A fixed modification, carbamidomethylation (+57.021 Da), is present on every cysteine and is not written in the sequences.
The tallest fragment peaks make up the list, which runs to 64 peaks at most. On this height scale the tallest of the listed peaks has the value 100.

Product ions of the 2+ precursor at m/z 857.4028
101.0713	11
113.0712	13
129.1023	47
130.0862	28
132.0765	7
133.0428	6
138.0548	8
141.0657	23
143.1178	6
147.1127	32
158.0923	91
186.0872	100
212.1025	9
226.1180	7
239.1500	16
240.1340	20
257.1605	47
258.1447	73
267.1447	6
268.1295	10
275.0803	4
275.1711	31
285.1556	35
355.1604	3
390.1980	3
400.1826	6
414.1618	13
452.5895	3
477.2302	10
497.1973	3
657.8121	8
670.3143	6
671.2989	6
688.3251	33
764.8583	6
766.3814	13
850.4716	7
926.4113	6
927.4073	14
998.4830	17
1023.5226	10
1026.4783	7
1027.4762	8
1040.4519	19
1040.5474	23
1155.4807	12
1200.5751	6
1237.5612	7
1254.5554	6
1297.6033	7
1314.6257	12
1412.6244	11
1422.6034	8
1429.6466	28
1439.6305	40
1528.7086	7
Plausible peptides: {"NAVDNCPRVPNSDQK": "99%"}
PTMs: only the fixed ones; Molecular formula: C68H112N24O26S; Share of listed intensity explained: 82%; Backbone bonds with an ion: 11 of 14; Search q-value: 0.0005; Protein match: Cartilage oligomeric matrix protein (COMP, F6U3D3)
Ion assignments:
ion	m/z
Q immonium	101.07
y1-H2O	129.10
y1-NH3	130.09
C(cam) immonium	133.04
y1	147.11
a2	158.09
b2	186.09
internal PN	212.10
a3	257.16
y2-NH3	258.14
b3-H2O	267.14
b3-NH3	268.13
internal NC	275.08
y2	275.17
b3	285.16
y3	390.20
b4	400.18
internal PNSD	414.16
y4	477.23
b5-NH3	497.20
y11++	657.81
y6-H2O	670.31
y6-NH3	671.30
y6	688.33
y13++	764.86
b8	927.41
a9	998.48
y9-NH3	1023.52
b9	1026.48
b9 13C	1027.48
y9	1040.55
y10	1200.58
y11-NH3	1297.60
y11	1314.63
y12-NH3	1412.62
b13-NH3	1422.60
y12	1429.65
b13	1439.63
y13	1528.71

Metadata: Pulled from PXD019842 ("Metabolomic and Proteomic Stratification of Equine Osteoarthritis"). The analysed material came from Equus caballus. The sample: material: synovial fluid; extract: ProteoMiner depleted. Digestion protease: trypsin. Data acquired on Q Exactive.